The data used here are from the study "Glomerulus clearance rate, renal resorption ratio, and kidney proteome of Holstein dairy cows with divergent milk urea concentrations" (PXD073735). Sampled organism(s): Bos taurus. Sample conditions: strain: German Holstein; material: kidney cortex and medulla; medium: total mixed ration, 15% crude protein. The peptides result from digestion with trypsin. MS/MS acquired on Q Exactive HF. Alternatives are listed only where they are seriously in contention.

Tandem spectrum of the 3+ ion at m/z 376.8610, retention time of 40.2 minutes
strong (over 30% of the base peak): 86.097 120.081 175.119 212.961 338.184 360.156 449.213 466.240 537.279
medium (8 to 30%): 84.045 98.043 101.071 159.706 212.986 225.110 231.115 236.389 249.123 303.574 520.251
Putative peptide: FTELTAQYR 0.99
Modifications: none
Elemental formula: C51H77N13O16
Theoretical neutral mass: 1127.5611 Da
Bonds covered: 5 of 8
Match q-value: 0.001
From protein: 2-oxo-4-hydroxy-4-carboxy-5-ureidoimidazoline decarboxylase (URAD, A5PJD0)
Protein positions: 104-112
Stretches of unproven order: F1-T2, E3-T5
Fragment matches: 175.119 (y1) | 338.184 (y2) | 466.240 (y3) | 537.279 (y4) | 249.123 (b2) | 449.213 (y3-NH3) | 225.110 (y3-NH3++) | 520.251 (y4-NH3) | 231.115 (b2-H2O) | 360.156 (b3-H2O) | 84.045 (imm(E-H2O)) | 86.097 (imm(L/I)) | 101.071 (imm(Q)) | 120.081 (imm(F))